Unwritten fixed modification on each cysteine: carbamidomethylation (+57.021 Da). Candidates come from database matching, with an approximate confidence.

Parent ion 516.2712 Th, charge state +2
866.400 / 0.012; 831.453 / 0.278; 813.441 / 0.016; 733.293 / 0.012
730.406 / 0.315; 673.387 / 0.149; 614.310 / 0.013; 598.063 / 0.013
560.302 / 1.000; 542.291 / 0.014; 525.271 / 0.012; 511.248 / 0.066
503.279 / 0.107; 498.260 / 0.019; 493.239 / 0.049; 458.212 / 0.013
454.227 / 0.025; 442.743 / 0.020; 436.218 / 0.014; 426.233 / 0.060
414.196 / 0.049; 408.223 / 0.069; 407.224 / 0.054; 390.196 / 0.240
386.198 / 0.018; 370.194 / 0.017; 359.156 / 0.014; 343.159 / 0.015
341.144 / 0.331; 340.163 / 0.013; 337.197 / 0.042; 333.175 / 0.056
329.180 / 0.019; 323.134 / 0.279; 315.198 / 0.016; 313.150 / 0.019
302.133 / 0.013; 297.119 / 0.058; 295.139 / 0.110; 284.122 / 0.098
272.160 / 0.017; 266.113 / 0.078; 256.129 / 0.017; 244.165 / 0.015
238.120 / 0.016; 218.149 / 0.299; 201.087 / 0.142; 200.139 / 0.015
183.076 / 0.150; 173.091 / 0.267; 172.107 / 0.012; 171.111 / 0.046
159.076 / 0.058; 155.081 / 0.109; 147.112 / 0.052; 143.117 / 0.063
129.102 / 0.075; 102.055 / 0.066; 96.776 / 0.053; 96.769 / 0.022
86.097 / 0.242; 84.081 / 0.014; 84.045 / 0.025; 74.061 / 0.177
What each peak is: y6 (560.302); b4-H2O (341.144); y8 (730.406); y2 (218.149); y9 (831.453); a2 (173.091); imm(L/I) (86.097); y4 (390.196); imm(T) (74.061); b2-H2O (183.076); y7 (673.387); b2 (201.087); y5 (503.279); b3-H2O (284.122); y1-H2O (129.102); b6-H2O (511.248); a1 (102.055); int(GL-CO) (143.117); int(TG) (159.076); y3 (333.175); y9-H2O++ (407.224); y1 (147.112); int(GL) (171.111); y7++ (337.197); imm(E-H2O) (84.045); b5-H2O (454.227); y10-H2O++ (442.743); int(TGLG) (329.180); int(TGL) (272.160); y9-H2O (813.441); int(GLGD) (343.159); y2-H2O (200.139); imm(K-NH3) (84.081); y6-H2O (542.291); b4 (359.156); b3 (302.133)
Ranking:
1) EATGLGLGDAK (almost certain, 99%)
PTMs: none; Error: -1.6 ppm; Explained intensity: 79%; Bond coverage: 9 of 10; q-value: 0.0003; Measured neutral mass: 1030.528 Da; Stretches of unproven order: E1-A2

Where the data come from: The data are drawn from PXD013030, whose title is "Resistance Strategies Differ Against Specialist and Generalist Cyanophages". Sample details: organism: Synechococcus; treatment: cyanophage infection. Proteolytic enzyme: trypsin. Instrument: Q Exactive (fragmentation by HCD).